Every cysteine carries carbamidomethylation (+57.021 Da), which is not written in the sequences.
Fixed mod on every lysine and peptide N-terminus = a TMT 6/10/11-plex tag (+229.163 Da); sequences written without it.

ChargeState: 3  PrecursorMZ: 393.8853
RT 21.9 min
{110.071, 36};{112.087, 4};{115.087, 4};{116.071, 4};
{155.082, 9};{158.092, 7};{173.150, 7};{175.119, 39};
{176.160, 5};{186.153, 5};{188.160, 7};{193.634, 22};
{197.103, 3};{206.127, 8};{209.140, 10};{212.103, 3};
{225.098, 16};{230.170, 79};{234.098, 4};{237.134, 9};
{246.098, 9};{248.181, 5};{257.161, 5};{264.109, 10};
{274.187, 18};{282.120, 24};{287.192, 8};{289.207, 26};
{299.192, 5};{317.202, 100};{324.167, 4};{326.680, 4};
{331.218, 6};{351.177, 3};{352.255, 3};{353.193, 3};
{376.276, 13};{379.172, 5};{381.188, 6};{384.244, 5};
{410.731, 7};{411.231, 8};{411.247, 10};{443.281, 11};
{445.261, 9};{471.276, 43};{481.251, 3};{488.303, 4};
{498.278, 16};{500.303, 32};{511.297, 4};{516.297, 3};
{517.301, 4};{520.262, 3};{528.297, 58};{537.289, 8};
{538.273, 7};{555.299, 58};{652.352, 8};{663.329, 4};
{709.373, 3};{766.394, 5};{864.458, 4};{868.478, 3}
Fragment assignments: {"y1 +R": 175.12, "y2 +V": 274.19, "y3 +H": 411.25, "y3^2+": 206.13, "y4 +S": 498.28, "y5 +G": 555.30, "y6 +P": 652.35, "y6^2+": 326.68, "y7 +G": 709.37, "y8 +G": 766.39, "b1 +S": 317.20, "b3 +PG": 471.28, "b4 +G": 528.30, "y1-17": 158.09, "y2-17": 257.16, "y4-17": 481.25, "y5-18": 537.29, "y5-17": 538.27, "a1": 289.21, "a3": 443.28, "a4": 500.30, "int(PG)": 155.08, "int(SH-28)": 197.10, "int(HV-28)": 209.14, "int(PGG)": 212.10, "int(SH)": 225.10, "int(HV)": 237.13, "int(GSH-18)": 264.11, "int(GSH)": 282.12, "int(SHV)": 324.17, "int(PGSH)": 379.17, "int(GSHV)": 381.19, "Imm-H": 110.07, "Imm-R-17": 112.09, "tag ion": 230.17}
Leading candidate: SPGGPGSHVR
ID confidence: near certain
Also possible: nothing close
Chemical formula: C47[13C]4H83N16[15N]O15 | Precursor mass error: -1.6 ppm | Explained intensity: 80% | Backbone bonds with an ion: 9 of 9 | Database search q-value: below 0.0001 | Organism: Mus musculus | Neutral mass: 1178.634 Da | Order not fixed by the main ion series: none

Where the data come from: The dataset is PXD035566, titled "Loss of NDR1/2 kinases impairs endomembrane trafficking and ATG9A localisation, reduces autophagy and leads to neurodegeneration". Species: Mus musculus. The proteins underwent trypsin digestion. Instrument: Orbitrap Eclipse, HCD.